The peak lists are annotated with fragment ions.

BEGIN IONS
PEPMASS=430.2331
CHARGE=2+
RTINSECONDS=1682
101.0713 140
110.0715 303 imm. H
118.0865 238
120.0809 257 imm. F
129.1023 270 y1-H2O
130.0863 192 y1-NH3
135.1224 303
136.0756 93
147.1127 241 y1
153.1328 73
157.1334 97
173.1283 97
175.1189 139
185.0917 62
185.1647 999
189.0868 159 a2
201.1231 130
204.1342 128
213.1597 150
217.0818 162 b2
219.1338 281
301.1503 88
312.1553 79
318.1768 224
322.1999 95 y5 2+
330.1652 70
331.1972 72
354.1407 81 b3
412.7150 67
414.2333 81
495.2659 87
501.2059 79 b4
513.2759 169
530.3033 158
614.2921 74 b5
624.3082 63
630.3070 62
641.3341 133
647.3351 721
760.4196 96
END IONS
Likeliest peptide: SEHFLVK (fairly high, 90%)
Modified residues: none
Monoisotopic mass: 858.4600 Da
Share of listed intensity explained: 27%
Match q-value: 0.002
Protein: Myomesin 2 (Myom2, Q14BI5)
Position in protein: 1388-1394
Taxon: Mus musculus
Neutral mass: 858.452 Da
Order taken from the database: S1-E2

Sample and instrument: The sample material stems from Mus musculus. Enzyme used for proteolysis: trypsin. Tandem mass spectra were obtained by HCD.